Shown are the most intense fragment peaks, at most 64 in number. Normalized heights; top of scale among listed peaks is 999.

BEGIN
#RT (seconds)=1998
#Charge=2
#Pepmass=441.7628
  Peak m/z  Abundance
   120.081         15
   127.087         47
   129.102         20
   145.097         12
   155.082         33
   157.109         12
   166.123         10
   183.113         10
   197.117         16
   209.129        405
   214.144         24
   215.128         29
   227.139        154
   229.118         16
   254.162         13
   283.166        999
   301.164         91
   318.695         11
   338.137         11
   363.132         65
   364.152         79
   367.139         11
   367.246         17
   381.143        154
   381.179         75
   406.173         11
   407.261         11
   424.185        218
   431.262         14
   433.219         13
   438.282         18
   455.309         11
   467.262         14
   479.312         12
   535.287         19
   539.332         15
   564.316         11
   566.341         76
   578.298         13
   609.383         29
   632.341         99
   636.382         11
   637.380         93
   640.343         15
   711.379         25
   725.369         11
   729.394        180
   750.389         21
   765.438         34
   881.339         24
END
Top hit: RPLAQAQV
Match confidence: 90%
Modified residues: none | Formula: C38H67N13O11 | Calculated mass: 881.5083 Da | Error: +3.1 ppm | Explained intensity: 9% | Cleavages seen: 6 of 7 | Species: Homo sapiens | Residues the ladder does not order: R1-P2
Assignments:
y2-NH3 229.118
b2 254.162
b3 367.246
b4 438.282
b5 566.341
a6 609.383
b6 637.380
b7 765.438

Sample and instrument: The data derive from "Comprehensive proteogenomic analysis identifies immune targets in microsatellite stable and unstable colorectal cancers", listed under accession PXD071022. This sample is of Homo sapiens origin. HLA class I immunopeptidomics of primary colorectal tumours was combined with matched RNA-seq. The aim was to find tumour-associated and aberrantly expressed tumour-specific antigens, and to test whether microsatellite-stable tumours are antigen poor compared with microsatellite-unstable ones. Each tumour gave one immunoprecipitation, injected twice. Recorded for this sample: material: primary tumor tissue (colon); clinical group: gastrointestinal stromal tumor; extract: HLA class I peptides (W6/32 immunoprecipitation). There was no protease digestion in this experiment. Data acquired on Orbitrap Ascend.